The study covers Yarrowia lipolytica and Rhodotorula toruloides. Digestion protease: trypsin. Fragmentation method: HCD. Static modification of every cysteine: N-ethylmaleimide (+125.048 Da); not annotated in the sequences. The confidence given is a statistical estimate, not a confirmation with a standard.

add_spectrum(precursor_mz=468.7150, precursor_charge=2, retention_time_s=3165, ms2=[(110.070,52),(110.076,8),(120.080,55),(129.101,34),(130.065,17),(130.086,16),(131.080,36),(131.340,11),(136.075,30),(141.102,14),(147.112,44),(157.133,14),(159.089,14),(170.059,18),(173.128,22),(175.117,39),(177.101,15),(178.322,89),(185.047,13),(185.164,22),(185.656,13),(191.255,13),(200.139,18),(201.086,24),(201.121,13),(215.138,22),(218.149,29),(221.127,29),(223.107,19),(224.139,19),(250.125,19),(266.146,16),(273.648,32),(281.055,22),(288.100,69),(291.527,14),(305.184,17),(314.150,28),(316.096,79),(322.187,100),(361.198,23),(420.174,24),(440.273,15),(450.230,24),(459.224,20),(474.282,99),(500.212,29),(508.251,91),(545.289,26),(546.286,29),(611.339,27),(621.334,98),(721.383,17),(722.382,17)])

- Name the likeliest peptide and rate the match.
  SCIADFR
Posterior probability: 0.95

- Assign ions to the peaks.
  120.080: F immonium; 175.117: y1; 288.100: a2; 316.096: b2; 322.187: y2; 500.212: b4; 508.251: y4; 621.334: y5